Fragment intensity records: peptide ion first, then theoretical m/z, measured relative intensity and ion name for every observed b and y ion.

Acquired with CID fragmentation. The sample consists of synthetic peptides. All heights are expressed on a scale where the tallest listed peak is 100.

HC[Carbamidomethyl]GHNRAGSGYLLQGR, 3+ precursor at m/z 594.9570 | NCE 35
175.119: 1 "y(1)"
178.063: 1 "b(3) 2+"
232.140: 1 "y(2)"
237.145: 1 "y(4) 2+"
298.097: 14 "b(2)"
355.118: 2 "b(3)"
360.199: 3 "y(3)"
375.219: 1 "y(6) 2+"
381.664: 3 "b(6) 2+"
403.730: 3 "y(7) 2+"
417.183: 4 "b(7) 2+"
445.694: 3 "b(8) 2+"
447.246: 1 "y(8) 2+"
473.283: 11 "y(4)"
489.210: 3 "b(9) 2+"
492.177: 5 "b(4)"
511.275: 2 "y(10) 2+"
517.720: 5 "b(10) 2+"
586.367: 97 "y(5)"
589.325: 33 "y(11) 2+"
599.252: 1 "b(11) 2+"
606.220: 2 "b(5)"
646.347: 12 "y(12) 2+"
655.794: 5 "b(12) 2+"
712.336: 6 "b(13) 2+"
714.876: 17 "y(13) 2+"
743.387: 100 "y(14) 2+"
749.430: 5 "y(6)"
762.321: 3 "b(6)"
776.365: 5 "b(14) 2+"
804.876: 4 "b(15) 2+"
806.452: 5 "y(7)"
823.402: 95 "y(15) 2+"
833.358: 2 "b(7)"
890.380: 1 "b(8)"
893.484: 3 "y(8)"
950.505: 2 "y(9)"
977.412: 1 "b(9)"
1021.543: 3 "y(10)"
1034.433: 1 "b(10)"
1197.497: 1 "b(11)"

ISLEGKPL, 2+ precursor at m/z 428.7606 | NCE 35
132.102: 1 "y(1)"
201.123: 36 "b(2)"
229.155: 19 "y(2)"
272.160: 1 "y(5) 2+"
314.207: 3 "b(3)"
328.703: 47 "y(6) 2+"
357.250: 3 "y(3)"
363.213: 10 "b(7) 2+"
372.219: 8 "y(7) 2+"
414.271: 45 "y(4)"
443.250: 15 "b(4)"
500.271: 2 "b(5)"
543.314: 41 "y(5)"
628.366: 13 "b(6)"
656.398: 100 "y(6)"
725.419: 6 "b(7)"
743.430: 32 "y(7)"

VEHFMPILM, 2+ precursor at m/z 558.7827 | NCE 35
229.118: 3 "b(2)"
257.126: 1 "b(4) 2+"
263.142: 32 "y(2)"
366.177: 3 "b(3)"
371.173: 3 "b(6) 2+"
376.226: 2 "y(3)"
427.715: 5 "b(7) 2+"
473.279: 26 "y(4)"
484.257: 100 "b(8) 2+"
513.246: 11 "b(4)"
604.320: 1 "y(5)"
644.286: 19 "b(5)"
741.339: 1 "b(6)"
751.388: 1 "y(6)"
854.423: 50 "b(7)"
888.447: 5 "y(7)"
967.507: 38 "b(8)"

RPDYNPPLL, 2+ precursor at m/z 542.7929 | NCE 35
245.186: 1 "y(2)"
254.161: 2 "b(2)"
266.629: 1 "b(4) 2+"
323.651: 2 "b(5) 2+"
342.239: 8 "y(3)"
369.188: 1 "b(3)"
372.177: 34 "b(6) 2+"
420.704: 66 "b(7) 2+"
439.292: 85 "y(4)"
477.246: 96 "b(8) 2+"
532.251: 4 "b(4)"
553.334: 3 "y(5)"
646.294: 100 "b(5)"
716.398: 1 "y(6)"
743.347: 12 "b(6)"
831.425: 1 "y(7)"
840.400: 1 "b(7)"
928.477: 1 "y(8)"
953.484: 18 "b(8)"

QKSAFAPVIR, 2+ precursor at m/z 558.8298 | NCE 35
175.119: 8 "y(1)"
257.161: 8 "b(2)"
278.184: 2 "y(5) 2+"
288.203: 5 "y(2)"
317.171: 15 "b(6) 2+"
344.193: 8 "b(3)"
351.719: 2 "y(6) 2+"
387.237: 15 "y(7) 2+"
387.271: 15 "y(3)"
415.230: 5 "b(4)"
415.232: 5 "b(8) 2+"
430.753: 7 "y(8) 2+"
484.324: 54 "y(4)"
494.801: 12 "y(9) 2+"
555.361: 6 "y(5)"
633.336: 6 "b(6)"
702.430: 36 "y(6)"
730.388: 1 "b(7)"
773.467: 28 "y(7)"
829.457: 2 "b(8)"
860.499: 100 "y(8)"
942.541: 9 "b(9)"
988.594: 11 "y(9)"

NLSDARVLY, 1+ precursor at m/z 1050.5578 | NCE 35
295.165: 1 "y(2)"
315.166: 1 "b(3)"
394.234: 1 "y(3)"
430.193: 1 "b(4)"
501.230: 1 "b(5)"
550.335: 2 "y(4)"
621.372: 100 "y(5)"
657.331: 11 "b(6)"
736.399: 2 "y(6)"
756.400: 5 "b(7)"
823.431: 2 "y(7)"
869.484: 15 "b(8)"
936.515: 2 "y(8)"

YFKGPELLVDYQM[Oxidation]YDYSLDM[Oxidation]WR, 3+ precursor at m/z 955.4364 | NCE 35
311.139: 3 "b(2)"
312.134: 4 "y(4) 2+"
361.198: 11 "y(2)"
412.192: 5 "y(6) 2+"
418.221: 3 "b(7) 2+"
439.234: 4 "b(3)"
493.724: 6 "y(7) 2+"
496.255: 6 "b(4)"
508.234: 12 "y(3)"
524.297: 4 "b(9) 2+"
551.237: 3 "y(8) 2+"
581.811: 4 "b(10) 2+"
593.308: 2 "b(5)"
623.261: 57 "y(4)"
632.769: 8 "y(9) 2+"
663.342: 10 "b(11) 2+"
706.286: 16 "y(10) 2+"
722.351: 12 "b(6)"
727.372: 10 "b(12) 2+"
736.345: 37 "y(5)"
770.316: 13 "y(11) 2+"
800.889: 15 "b(13) 2+"
823.377: 100 "y(6)"
835.435: 38 "b(7)"
851.847: 32 "y(12) 2+"
882.421: 28 "b(14) 2+"
909.361: 39 "y(13) 2+"
939.935: 69 "b(15) 2+"
948.519: 8 "b(8)"
986.440: 59 "y(7)"
1015.437: 31 "y(15) 2+"
1021.466: 28 "b(16) 2+"
1047.587: 71 "b(9)"
1064.982: 18 "b(17) 2+"
1071.979: 9 "y(16) 2+"
1101.467: 70 "y(8)"
1121.524: 20 "b(18) 2+"
1136.500: 8 "y(17) 2+"
1162.614: 44 "b(10)"
1179.038: 15 "b(19) 2+"
1185.027: 6 "y(18) 2+"
1213.538: 15 "y(19) 2+"
1252.555: 27 "b(20) 2+"
1264.530: 74 "y(9)"
1277.585: 20 "y(20) 2+"
1325.678: 22 "b(11)"
1345.595: 19 "b(21) 2+"
1351.119: 2 "y(21) 2+"
1411.566: 37 "y(10)"
1453.736: 16 "b(12)"
1539.624: 11 "y(11)"
1600.772: 4 "b(13)"
1702.688: 2 "y(12)"
1763.835: 6 "b(14)"
1817.715: 10 "y(13)"
1878.862: 2 "b(15)"
1916.783: 2 "y(14)"

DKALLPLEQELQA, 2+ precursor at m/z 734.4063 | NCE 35
218.114: 1 "y(2)"
244.129: 1 "b(2)"
315.166: 1 "b(3)"
319.697: 1 "b(6) 2+"
331.198: 1 "y(3)"
376.239: 1 "b(7) 2+"
428.250: 8 "b(4)"
460.240: 1 "y(4)"
541.334: 74 "b(5)"
569.311: 1 "b(10) 2+"
588.299: 4 "y(5)"
625.853: 1 "b(11) 2+"
638.387: 1 "b(6)"
676.893: 1 "y(12) 2+"
689.882: 19 "b(12) 2+"
717.341: 3 "y(6)"
751.471: 3 "b(7)"
830.425: 1 "y(7)"
880.514: 6 "b(8)"
927.478: 100 "y(8)"
1008.572: 3 "b(9)"
1040.562: 14 "y(9)"
1137.615: 3 "b(10)"
1153.646: 1 "y(10)"
1224.683: 2 "y(11)"
1250.699: 10 "b(11)"
1378.758: 1 "b(12)"

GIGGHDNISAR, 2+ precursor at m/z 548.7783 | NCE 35
171.113: 1 "b(2)"
175.119: 2 "y(1)"
211.611: 1 "b(5) 2+"
228.134: 1 "b(3)"
246.156: 2 "y(2)"
269.124: 1 "b(6) 2+"
280.661: 1 "y(5) 2+"
285.156: 1 "b(4)"
326.146: 1 "b(7) 2+"
333.188: 12 "y(3)"
338.175: 1 "y(6) 2+"
382.688: 1 "b(8) 2+"
406.704: 35 "y(7) 2+"
422.215: 10 "b(5)"
426.204: 1 "b(9) 2+"
435.215: 12 "y(8) 2+"
446.272: 12 "y(4)"
463.726: 100 "y(9) 2+"
520.268: 8 "y(10) 2+"
537.242: 8 "b(6)"
560.315: 17 "y(5)"
651.284: 3 "b(7)"
675.342: 32 "y(6)"
764.369: 7 "b(8)"
812.401: 9 "y(7)"
851.401: 3 "b(9)"
869.422: 3 "y(8)"
922.438: 3 "b(10)"
926.444: 19 "y(9)"
1039.528: 1 "y(10)"